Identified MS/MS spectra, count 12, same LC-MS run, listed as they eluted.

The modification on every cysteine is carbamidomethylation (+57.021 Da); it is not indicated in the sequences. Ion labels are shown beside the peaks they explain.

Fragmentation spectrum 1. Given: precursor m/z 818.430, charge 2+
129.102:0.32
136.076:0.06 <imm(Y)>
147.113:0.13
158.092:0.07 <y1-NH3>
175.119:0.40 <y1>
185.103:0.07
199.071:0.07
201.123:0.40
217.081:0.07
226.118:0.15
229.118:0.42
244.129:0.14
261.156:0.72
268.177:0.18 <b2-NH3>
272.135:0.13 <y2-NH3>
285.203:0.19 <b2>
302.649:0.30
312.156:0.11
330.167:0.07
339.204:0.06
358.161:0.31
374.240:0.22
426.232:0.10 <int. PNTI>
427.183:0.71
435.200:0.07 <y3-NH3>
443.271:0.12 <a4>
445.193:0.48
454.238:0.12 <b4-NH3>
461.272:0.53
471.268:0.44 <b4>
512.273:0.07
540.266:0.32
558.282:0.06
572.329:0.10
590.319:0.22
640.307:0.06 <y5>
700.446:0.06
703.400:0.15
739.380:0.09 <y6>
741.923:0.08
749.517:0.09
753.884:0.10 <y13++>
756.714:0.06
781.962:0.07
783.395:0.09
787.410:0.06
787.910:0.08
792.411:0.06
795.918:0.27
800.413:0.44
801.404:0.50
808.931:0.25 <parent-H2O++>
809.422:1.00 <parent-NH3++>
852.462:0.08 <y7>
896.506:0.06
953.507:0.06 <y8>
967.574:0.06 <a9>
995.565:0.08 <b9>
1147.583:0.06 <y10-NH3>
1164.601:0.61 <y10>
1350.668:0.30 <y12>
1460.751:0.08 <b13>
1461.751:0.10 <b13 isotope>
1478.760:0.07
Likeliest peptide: KRGEPNTIVTSYNR via the M+1 peak
Certainty: 0.90
Runners-up: n/a
Modified residues: none
Elemental formula: C69H115N23O23
Monoisotopic mass: 1633.8536 Da

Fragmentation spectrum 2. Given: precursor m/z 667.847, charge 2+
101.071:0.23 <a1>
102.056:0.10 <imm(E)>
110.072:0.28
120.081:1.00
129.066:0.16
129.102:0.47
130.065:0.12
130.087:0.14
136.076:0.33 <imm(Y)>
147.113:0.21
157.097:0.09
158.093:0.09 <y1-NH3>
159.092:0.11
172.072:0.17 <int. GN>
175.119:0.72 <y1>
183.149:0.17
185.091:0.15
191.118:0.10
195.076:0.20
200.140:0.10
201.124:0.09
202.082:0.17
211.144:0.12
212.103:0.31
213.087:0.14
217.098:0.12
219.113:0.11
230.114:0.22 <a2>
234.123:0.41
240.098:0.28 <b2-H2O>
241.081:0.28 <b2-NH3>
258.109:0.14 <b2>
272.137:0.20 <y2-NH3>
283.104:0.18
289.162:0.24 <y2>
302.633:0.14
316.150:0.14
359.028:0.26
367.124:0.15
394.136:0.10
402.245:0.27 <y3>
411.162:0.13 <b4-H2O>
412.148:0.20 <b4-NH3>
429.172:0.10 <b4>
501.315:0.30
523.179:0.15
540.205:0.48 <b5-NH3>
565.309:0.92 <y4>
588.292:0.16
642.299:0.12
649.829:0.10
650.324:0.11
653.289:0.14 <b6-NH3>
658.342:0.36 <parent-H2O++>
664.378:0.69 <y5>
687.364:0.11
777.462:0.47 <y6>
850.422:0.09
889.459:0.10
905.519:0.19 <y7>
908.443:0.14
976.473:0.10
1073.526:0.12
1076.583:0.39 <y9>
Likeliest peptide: QEGNQLVYLNR via the M+1 peak
Certainty: 0.99
Runners-up: n/a
Modified residues: none
Elemental formula: C57H92N18O19
Monoisotopic mass: 1332.6786 Da

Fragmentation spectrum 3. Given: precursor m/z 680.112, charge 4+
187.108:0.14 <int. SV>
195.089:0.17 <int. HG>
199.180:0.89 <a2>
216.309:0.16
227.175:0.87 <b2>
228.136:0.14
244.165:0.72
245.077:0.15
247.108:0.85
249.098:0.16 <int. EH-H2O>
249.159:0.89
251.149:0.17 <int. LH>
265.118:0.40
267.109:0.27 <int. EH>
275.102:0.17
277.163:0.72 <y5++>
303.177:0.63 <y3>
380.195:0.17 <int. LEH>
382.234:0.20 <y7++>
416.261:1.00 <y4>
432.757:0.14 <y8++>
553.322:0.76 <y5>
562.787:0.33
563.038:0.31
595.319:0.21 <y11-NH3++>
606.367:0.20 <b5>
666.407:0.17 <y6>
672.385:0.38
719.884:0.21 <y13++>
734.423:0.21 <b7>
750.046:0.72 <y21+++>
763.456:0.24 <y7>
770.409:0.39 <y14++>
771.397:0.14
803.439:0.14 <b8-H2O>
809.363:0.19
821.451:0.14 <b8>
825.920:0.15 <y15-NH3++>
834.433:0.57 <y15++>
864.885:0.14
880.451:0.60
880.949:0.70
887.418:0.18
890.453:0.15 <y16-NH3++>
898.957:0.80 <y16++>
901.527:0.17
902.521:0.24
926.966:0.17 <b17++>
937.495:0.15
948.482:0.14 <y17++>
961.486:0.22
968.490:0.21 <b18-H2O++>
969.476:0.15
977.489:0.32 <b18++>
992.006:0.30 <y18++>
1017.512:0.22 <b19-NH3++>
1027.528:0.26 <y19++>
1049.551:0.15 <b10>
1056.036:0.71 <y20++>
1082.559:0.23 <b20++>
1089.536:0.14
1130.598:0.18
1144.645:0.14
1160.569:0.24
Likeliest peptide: LLLEHGASVEQTTMRGETPLHLGAR via the M+1 peak
Certainty: 0.99
Runners-up: n/a
Modified residues: none
Elemental formula: C116H194N36O37S
Monoisotopic mass: 2715.4126 Da

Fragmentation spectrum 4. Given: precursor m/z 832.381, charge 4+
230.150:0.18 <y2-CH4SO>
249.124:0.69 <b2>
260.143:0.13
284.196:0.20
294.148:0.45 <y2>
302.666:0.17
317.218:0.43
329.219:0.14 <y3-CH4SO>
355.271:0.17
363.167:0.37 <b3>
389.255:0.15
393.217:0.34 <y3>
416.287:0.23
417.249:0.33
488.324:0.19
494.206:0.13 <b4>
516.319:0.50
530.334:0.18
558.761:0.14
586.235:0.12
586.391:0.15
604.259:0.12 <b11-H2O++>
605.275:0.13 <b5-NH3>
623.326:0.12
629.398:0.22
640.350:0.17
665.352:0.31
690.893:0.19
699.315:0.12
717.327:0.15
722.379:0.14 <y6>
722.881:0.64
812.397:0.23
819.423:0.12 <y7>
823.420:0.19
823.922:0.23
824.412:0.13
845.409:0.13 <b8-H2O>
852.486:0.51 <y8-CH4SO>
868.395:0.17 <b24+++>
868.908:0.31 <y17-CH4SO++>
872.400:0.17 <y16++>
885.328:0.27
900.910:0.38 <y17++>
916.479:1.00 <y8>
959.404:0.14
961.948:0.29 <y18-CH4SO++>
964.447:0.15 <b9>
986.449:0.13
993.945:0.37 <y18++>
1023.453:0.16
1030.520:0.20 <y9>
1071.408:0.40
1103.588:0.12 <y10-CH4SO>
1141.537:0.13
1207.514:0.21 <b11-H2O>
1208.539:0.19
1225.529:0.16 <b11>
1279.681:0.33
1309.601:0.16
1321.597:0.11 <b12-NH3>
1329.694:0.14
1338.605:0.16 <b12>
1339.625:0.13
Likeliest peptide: TFNMKPGSTCTIWGSDSDATHNPPETVVM[Oxidation]K via the M+2 peak
Certainty: 0.90
Runners-up: n/a
Modified residues: oxidation on M29
Elemental formula: C141H218N38O49S3
Monoisotopic mass: 3323.4897 Da

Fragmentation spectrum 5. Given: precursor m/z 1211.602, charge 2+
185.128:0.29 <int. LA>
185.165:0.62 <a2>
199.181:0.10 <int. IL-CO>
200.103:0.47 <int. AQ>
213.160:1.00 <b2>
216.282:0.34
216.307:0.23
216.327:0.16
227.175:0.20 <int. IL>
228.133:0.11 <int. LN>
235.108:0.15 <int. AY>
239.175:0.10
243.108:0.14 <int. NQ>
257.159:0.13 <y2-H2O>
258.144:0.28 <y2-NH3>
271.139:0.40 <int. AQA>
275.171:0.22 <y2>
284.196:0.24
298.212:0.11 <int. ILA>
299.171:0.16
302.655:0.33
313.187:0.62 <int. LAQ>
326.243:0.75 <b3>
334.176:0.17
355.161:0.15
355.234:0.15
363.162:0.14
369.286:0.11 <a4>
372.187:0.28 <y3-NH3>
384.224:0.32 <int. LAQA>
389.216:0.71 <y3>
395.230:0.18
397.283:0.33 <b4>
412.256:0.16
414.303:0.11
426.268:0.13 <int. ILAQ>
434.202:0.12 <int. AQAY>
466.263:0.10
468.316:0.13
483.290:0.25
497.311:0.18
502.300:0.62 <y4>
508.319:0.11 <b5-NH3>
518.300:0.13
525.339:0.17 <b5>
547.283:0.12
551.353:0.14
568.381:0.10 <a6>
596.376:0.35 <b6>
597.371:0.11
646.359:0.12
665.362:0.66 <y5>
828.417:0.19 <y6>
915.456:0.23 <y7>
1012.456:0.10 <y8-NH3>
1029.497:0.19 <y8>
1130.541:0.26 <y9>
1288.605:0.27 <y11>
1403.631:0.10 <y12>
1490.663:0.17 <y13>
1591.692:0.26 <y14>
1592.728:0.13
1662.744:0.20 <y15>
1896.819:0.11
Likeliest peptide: VILAQAYATSDSATNSYYLNQK via the M+1 peak
Certainty: 0.99
Runners-up: n/a
Modified residues: none
Elemental formula: C107H165N27O37
Monoisotopic mass: 2420.1860 Da

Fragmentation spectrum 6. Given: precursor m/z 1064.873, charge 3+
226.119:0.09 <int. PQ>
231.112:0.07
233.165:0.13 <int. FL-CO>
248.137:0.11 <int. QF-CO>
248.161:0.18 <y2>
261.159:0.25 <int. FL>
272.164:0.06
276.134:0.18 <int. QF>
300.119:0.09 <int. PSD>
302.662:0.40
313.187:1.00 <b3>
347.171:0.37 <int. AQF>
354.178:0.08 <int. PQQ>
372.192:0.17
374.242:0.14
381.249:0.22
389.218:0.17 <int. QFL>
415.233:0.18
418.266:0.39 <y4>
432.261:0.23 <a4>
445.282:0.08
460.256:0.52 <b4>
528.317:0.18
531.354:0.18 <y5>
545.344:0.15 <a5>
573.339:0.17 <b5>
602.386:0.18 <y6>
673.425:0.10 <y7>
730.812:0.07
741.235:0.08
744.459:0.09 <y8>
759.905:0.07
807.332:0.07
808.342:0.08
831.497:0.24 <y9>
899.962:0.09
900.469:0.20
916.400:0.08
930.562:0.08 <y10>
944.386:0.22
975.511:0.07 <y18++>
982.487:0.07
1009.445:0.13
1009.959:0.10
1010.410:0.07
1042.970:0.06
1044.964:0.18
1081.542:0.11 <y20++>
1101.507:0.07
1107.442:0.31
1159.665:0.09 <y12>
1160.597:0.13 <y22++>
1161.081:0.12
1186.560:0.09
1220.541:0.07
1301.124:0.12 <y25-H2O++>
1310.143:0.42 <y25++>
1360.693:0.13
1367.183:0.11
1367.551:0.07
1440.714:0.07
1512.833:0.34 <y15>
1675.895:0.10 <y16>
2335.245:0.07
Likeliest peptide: LAQFLPSDASPDHHYPQQTQVSAAAIGLTK via the M+1 peak
Certainty: 0.99
Runners-up: n/a
Modified residues: none
Elemental formula: C142H219N39O45
Monoisotopic mass: 3190.6047 Da

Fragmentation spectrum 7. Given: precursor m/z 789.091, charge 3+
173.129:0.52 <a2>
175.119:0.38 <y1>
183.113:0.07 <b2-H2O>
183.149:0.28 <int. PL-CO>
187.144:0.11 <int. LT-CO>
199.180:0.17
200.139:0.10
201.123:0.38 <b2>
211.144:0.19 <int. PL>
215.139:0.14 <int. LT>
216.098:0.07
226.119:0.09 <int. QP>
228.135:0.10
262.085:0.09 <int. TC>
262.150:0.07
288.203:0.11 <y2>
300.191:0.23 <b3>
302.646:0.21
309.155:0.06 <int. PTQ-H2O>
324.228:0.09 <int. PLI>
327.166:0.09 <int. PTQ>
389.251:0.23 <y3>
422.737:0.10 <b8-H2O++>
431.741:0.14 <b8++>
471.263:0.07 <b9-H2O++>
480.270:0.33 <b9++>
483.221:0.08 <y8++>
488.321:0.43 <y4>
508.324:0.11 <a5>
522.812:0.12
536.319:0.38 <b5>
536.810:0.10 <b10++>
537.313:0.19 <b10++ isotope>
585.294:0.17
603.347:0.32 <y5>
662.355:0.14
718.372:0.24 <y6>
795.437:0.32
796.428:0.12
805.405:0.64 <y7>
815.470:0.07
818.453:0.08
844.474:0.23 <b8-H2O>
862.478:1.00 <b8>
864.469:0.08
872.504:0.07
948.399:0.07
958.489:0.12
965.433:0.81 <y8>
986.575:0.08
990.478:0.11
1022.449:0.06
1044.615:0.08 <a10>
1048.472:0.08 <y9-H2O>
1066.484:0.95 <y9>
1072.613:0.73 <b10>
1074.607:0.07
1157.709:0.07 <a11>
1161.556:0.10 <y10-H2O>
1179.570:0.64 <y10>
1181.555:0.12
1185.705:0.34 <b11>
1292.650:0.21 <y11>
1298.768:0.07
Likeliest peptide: SIVVHPTQPLILTCSDDVTIR via the M+1 peak
Certainty: 0.99
Runners-up: n/a
Modified residues: only the fixed ones
Elemental formula: C103H174N28O33S
Monoisotopic mass: 2363.2519 Da

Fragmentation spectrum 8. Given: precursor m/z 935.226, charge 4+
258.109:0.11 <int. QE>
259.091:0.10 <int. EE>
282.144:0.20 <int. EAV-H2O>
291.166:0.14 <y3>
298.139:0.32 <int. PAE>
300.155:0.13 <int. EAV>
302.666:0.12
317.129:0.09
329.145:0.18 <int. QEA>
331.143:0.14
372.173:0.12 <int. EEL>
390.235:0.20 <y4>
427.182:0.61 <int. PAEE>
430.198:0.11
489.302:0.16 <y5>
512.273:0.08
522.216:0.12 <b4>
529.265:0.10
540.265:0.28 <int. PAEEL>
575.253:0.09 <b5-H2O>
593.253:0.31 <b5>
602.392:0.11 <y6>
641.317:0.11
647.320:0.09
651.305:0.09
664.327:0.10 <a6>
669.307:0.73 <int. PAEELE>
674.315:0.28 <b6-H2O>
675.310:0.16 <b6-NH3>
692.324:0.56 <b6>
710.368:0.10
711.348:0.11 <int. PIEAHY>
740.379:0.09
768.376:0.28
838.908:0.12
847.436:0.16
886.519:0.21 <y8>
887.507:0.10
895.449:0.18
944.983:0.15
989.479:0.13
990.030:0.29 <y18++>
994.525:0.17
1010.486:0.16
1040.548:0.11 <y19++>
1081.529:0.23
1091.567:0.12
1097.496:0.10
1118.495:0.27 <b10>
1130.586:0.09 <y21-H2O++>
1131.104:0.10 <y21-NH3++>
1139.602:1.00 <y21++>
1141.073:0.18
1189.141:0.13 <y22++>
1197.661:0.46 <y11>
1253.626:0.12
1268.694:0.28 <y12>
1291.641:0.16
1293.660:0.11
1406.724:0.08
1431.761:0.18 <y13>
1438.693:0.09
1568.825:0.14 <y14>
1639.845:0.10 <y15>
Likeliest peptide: YTQEAVPAEELEVPTTPIEAHYAPVDFHLVVSGK via the M+1 peak
Certainty: 0.99
Runners-up: n/a
Modified residues: none
Elemental formula: C171H258N40O54
Monoisotopic mass: 3735.8672 Da

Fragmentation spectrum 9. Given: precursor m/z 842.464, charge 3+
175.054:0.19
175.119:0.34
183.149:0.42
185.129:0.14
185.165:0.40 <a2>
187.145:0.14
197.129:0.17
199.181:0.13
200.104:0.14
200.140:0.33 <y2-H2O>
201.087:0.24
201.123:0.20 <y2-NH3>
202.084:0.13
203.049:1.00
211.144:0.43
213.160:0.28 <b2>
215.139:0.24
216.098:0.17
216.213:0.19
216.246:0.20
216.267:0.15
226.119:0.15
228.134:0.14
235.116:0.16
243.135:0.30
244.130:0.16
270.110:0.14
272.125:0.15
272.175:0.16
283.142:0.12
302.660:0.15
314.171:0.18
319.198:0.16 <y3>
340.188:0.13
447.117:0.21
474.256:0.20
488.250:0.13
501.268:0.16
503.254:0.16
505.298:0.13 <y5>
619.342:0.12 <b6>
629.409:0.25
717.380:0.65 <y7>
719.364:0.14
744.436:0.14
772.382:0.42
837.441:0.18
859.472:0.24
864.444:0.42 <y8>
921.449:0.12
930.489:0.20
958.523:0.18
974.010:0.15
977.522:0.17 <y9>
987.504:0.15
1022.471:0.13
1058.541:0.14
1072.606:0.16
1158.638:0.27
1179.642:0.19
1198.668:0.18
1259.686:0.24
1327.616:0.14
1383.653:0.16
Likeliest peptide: LVTAAYVPLITYNQLFPDSVTAK via the M+1 peak
Certainty: 0.90
Runners-up: n/a
Modified residues: none
Elemental formula: C119H186N26O34
Monoisotopic mass: 2523.3625 Da

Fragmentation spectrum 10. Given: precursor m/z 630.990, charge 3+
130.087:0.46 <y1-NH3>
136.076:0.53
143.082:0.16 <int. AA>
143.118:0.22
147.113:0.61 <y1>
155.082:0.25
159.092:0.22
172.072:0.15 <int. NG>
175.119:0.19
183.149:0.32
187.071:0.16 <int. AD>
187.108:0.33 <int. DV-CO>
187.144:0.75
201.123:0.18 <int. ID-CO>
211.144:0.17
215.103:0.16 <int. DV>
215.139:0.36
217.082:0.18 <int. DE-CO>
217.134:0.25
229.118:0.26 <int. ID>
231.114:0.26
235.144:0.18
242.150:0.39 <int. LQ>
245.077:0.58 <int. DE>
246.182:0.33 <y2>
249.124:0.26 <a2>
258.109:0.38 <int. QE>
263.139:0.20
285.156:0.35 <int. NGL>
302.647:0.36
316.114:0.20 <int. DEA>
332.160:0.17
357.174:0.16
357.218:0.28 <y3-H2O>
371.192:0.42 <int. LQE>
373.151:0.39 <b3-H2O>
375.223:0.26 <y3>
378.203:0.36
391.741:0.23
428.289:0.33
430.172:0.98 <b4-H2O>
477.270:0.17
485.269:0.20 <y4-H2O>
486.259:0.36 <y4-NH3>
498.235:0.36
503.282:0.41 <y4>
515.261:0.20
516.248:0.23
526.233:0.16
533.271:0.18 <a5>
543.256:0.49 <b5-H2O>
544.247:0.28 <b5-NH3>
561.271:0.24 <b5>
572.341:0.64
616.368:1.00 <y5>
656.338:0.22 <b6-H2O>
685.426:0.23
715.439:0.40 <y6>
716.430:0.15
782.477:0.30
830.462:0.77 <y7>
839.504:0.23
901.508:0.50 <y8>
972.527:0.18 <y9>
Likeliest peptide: EFNGLIDEAADVLQEVK via the M+1 peak
Certainty: 0.99
Runners-up: n/a
Modified residues: none
Elemental formula: C83H132N20O30
Monoisotopic mass: 1888.9418 Da

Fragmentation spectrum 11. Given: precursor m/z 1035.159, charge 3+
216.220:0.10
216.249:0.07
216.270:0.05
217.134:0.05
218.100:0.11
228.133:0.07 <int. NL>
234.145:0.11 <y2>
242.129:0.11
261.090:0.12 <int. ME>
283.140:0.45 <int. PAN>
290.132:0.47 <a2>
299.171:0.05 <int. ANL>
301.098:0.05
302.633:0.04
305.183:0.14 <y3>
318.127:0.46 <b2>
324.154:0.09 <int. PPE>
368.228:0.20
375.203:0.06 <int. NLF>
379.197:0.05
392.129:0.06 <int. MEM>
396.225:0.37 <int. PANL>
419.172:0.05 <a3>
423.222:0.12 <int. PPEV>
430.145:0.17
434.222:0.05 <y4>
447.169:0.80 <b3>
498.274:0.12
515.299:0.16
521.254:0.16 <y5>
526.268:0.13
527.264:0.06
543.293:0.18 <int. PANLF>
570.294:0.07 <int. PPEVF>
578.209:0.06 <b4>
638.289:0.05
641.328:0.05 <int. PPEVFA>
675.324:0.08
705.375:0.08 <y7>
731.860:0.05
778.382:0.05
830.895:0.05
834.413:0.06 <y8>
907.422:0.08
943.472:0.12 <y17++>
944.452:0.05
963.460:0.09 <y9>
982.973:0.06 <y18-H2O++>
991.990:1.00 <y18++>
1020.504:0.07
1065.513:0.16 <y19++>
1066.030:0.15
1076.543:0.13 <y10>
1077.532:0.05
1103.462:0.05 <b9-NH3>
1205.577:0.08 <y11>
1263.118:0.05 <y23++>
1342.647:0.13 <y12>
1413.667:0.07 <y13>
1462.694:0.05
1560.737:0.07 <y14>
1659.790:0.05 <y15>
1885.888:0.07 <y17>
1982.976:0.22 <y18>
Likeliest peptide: WMEMPANLFPPEVFAHEIEEALSEASK via the M+1 peak
Certainty: 0.99
Runners-up: n/a
Modified residues: none
Elemental formula: C141H208N32O43S2
Monoisotopic mass: 3101.4514 Da

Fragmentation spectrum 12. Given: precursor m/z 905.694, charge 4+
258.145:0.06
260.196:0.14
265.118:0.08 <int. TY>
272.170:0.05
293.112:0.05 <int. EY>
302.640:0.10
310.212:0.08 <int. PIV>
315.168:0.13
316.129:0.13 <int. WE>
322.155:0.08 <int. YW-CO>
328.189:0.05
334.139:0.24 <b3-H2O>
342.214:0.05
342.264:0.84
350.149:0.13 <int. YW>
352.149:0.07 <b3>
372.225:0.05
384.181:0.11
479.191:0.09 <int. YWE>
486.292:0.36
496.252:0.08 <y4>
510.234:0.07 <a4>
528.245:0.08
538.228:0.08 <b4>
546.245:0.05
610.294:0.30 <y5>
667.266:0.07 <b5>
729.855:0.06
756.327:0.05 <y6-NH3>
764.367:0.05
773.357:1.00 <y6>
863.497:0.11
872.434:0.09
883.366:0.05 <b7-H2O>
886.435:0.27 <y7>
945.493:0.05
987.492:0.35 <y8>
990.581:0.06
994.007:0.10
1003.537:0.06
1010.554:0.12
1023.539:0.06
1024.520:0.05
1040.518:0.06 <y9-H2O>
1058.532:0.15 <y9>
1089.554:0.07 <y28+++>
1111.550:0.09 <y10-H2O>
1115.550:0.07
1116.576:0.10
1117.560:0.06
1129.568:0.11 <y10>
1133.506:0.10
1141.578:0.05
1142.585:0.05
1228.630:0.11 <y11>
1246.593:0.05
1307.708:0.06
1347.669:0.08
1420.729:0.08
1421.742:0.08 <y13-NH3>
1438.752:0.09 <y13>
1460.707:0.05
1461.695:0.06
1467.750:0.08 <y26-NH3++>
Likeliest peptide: STYWEYAYEDSMDLIAKLPIVAATIYNSSFR via the M+2 peak
Certainty: 0.90
Runners-up: n/a
Modified residues: none
Elemental formula: C167H245N37O51S
Monoisotopic mass: 3616.7436 Da

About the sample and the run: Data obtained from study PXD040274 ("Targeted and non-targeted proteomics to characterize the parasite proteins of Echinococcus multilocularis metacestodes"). The biological source of the sample is Echinococcus multilocularis. Conditions of this sample: material: metacestode vesicle tissue; method: nanoLC C18, Q Exactive, data-dependent label-free. Protein cleavage by trypsin. Method used for fragmentation: HCD.